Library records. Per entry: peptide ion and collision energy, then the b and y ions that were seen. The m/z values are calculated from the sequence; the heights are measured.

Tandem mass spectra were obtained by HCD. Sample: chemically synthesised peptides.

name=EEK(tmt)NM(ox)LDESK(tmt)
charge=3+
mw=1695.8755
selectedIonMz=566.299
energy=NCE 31
365.7003 = 11 (b4++) | 376.2757 = 32 (y1) | 439.2180 = 21 (b5++) | 463.3078 = 58 (y2) | 495.7600 = 5 (b6++)
592.3503 = 63 (y3) | 616.3503 = 11 (b3) | 707.3773 = 100 (y4) | 719.9024 = 11 (y8++) | 730.3933 = 11 (b4)
820.4614 = 37 (y5)

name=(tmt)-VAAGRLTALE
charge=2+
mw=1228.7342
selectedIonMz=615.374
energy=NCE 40
148.0604 = 34 (y1) | 261.1445 = 57 (y2) | 329.2386 = 100 (b1) | 332.1816 = 4 (y3) | 342.7213 = 82 (b5++)
399.2634 = 10 (b6++) | 400.2757 = 52 (b2) | 433.2293 = 2 (y4) | 449.7872 = 29 (b7++) | 471.3128 = 94 (b3)
485.3058 = 53 (b8++) | 541.8478 = 44 (b9++) | 684.4354 = 2 (b5) | 702.4145 = 3 (y6) | 759.4359 = 9 (y7)
830.4730 = 17 (y8) | 898.5671 = 5 (b7) | 901.5101 = 57 (y9) | 969.6043 = 4 (b8)

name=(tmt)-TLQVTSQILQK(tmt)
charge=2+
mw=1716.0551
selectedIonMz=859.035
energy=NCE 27
331.2179 = 67 (b1) | 376.2757 = 100 (y1) | 444.3019 = 67 (b2) | 504.3343 = 67 (y2) | 572.3605 = 67 (b3)
617.4184 = 67 (y3) | 671.4290 = 100 (b4) | 772.4766 = 33 (b5) | 945.5930 = 33 (y6) | 1046.6407 = 67 (y7)
1100.6512 = 33 (b8) | 1145.7091 = 33 (y8) | 1213.7354 = 33 (b9)

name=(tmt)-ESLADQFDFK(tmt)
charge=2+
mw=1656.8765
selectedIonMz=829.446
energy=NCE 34
359.2128 = 38 (b1) | 376.2757 = 29 (y1) | 446.2448 = 29 (b2) | 523.3442 = 100 (y2) | 559.3289 = 26 (b3)
630.3660 = 20 (b4) | 638.3711 = 16 (y3) | 745.3929 = 73 (b5) | 785.4395 = 12 (y4) | 873.4515 = 16 (b6)
913.4981 = 27 (y5) | 1020.5200 = 6 (b7) | 1028.5250 = 10 (y6) | 1099.5621 = 11 (y7) | 1135.5469 = 28 (b8)
1212.6462 = 2 (y8) | 1282.6154 = 2 (b9) | 1299.6782 = 6 (y9)

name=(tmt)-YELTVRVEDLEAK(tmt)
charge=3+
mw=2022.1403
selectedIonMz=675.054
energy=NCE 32
376.2757 = 12 (y1) | 393.2336 = 5 (b1) | 447.3128 = 20 (y2) | 496.2923 = 11 (b6++) | 522.2761 = 9 (b2)
545.8265 = 1 (b7++) | 576.3555 = 13 (y3) | 594.8429 = 2 (y8++) | 610.3478 = 14 (b8++) | 635.3602 = 6 (b3)
644.3771 = 2 (y9++) | 667.8613 = 100 (b9++) | 689.4395 = 50 (y4) | 694.9009 = 4 (y10++) | 724.4033 = 4 (b10++)
736.4079 = 8 (b4) | 751.4430 = 13 (y11++) | 788.9246 = 14 (b11++) | 804.4664 = 11 (y5) | 815.9643 = 12 (y12++)
824.4432 = 4 (b12++) | 835.4763 = 5 (b5) | 933.5090 = 78 (y6) | 1032.5775 = 6 (y7) | 1334.7153 = 1 (b9)

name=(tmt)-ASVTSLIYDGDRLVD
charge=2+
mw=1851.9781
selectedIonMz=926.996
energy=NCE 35
301.2073 = 24 (b1) | 388.2393 = 21 (b2) | 487.3078 = 20 (b3) | 502.2984 = 25 (y4) | 588.3555 = 16 (b4)
674.3468 = 100 (y6) | 754.4013 = 19 (b12++) | 788.4716 = 35 (b6) | 789.3737 = 20 (y7) | 810.9434 = 10 (b13++)
860.4776 = 18 (b14++) | 901.5556 = 28 (b7) | 952.4371 = 8 (y8) | 1064.6189 = 11 (b8) | 1179.6459 = 26 (b9)
1265.6372 = 6 (y11) | 1351.6943 = 4 (b11) | 1366.6849 = 7 (y12) | 1465.7533 = 5 (y13) | 1552.7853 = 6 (y14)

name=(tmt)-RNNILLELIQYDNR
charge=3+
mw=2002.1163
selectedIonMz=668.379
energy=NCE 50
175.1190 = 42 (y1) | 193.6393 = 12 (b1++) | 250.6608 = 18 (b2++) | 289.1619 = 100 (y2) | 307.6822 = 79 (b3++)
364.2242 = 32 (b4++) | 386.2713 = 11 (b1) | 404.1888 = 6 (y3) | 420.7663 = 35 (b5++) | 477.3083 = 16 (b6++)
500.3142 = 7 (b2) | 541.8296 = 22 (b7++) | 567.2521 = 9 (y4) | 614.3572 = 34 (b3) | 695.3107 = 9 (y5)
727.4412 = 21 (b4) | 808.3948 = 7 (y6) | 840.5253 = 16 (b5) | 921.4789 = 5 (y7) | 953.6094 = 6 (b6)
1050.5215 = 3 (y8) | 1082.6520 = 13 (b7) | 1163.6055 = 3 (y9) | 1195.7361 = 1 (b8)

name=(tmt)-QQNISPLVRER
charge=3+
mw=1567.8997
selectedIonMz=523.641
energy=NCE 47
175.1190 = 56 (y1) | 280.1692 = 7 (y4++) | 304.1616 = 15 (y2) | 336.7112 = 1 (y5++) | 358.2288 = 83 (b1)
385.2376 = 15 (y6++) | 428.7536 = 5 (y7++) | 460.2627 = 2 (y3) | 485.2956 = 6 (y8++) | 486.2874 = 97 (b2)
542.3171 = 21 (y9++) | 559.3311 = 3 (y4) | 600.3303 = 100 (b3) | 606.3464 = 2 (y10++) | 672.4152 = 3 (y5)
713.4144 = 7 (b4) | 769.4679 = 10 (y6) | 800.4464 = 6 (b5) | 856.4999 = 5 (y7)

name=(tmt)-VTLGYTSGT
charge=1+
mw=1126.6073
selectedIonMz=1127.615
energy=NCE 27
329.2386 = 40 (b1) | 365.1667 = 3 (y4) | 430.2863 = 43 (b2) | 528.2300 = 1 (y5) | 543.3704 = 68 (b3)
585.2515 = 2 (y6) | 600.3918 = 59 (b4) | 698.3356 = 4 (y7) | 763.4551 = 100 (b5) | 799.3832 = 15 (y8)
864.5028 = 78 (b6) | 951.5349 = 47 (b7) | 1008.5563 = 38 (b8)

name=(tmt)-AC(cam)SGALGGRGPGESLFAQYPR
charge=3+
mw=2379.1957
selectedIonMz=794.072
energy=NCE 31
175.1190 = 20 (y1) | 272.1717 = 25 (y2) | 301.2073 = 29 (b1) | 435.2350 = 14 (y3) | 461.2380 = 10 (b2)
530.2820 = 72 (b9++) | 548.2700 = 6 (b3) | 558.7927 = 14 (b10++) | 563.2936 = 4 (y4) | 605.2914 = 10 (b4)
632.8196 = 12 (y11++) | 634.3307 = 16 (y5) | 635.8298 = 4 (b12++) | 661.3304 = 6 (y12++) | 676.3286 = 30 (b5)
700.3511 = 55 (b13++) | 739.3810 = 5 (y13++) | 743.8671 = 14 (b14++) | 781.3992 = 17 (y6) | 789.4127 = 33 (b6)
796.4024 = 7 (y15++) | 800.4092 = 30 (b15++) | 846.4341 = 15 (b7) | 873.9434 = 27 (b16++) | 888.4630 = 5 (y17++)
894.4832 = 16 (y7) | 903.4556 = 10 (b8) | 909.4619 = 42 (b17++) | 916.9738 = 19 (y18++) | 960.4897 = 35 (y19++)
973.4912 = 100 (b18++) | 981.5153 = 51 (y8) | 1040.5051 = 53 (y20++) | 1055.0228 = 63 (b19++) | 1103.5493 = 24 (b20++)
1110.5579 = 10 (y9) | 1264.6321 = 23 (y11) | 1321.6536 = 49 (y12)

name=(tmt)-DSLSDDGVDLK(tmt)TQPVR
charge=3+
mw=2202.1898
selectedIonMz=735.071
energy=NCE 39
175.1190 = 76 (y1) | 345.1971 = 46 (b1) | 371.2401 = 30 (y3) | 432.2292 = 30 (b2) | 479.3058 = 5 (y6++)
499.2987 = 8 (y4) | 535.8478 = 100 (y7++) | 545.3132 = 24 (b3) | 593.3613 = 11 (y8++) | 600.3464 = 14 (y5)
632.3453 = 14 (b4) | 671.4062 = 57 (y10++) | 728.9197 = 27 (y11++) | 747.3722 = 38 (b5) | 786.4332 = 3 (y12++)
802.4326 = 14 (b11++) | 829.9492 = 5 (y13++) | 852.9564 = 5 (b12++) | 862.3992 = 43 (b6) | 886.4912 = 3 (y14++)
916.9857 = 14 (b13++) | 919.4206 = 19 (b7) | 930.0072 = 11 (y15++) | 957.6043 = 3 (y6) | 965.5121 = 3 (b14++)
1015.0463 = 11 (b15++) | 1018.4890 = 5 (b8) | 1070.6884 = 5 (y7) | 1133.5160 = 24 (b9)

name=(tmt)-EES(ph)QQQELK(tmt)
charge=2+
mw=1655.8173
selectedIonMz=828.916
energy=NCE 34
359.2128 = 58 (b1) | 376.2757 = 100 (y1) | 488.2554 = 62 (b2) | 489.3598 = 62 (y2) | 618.4024 = 33 (y3)
746.4610 = 33 (y4) | 874.5195 = 20 (y5) | 1002.5781 = 29 (y6) | 1281.5562 = 10 (b8)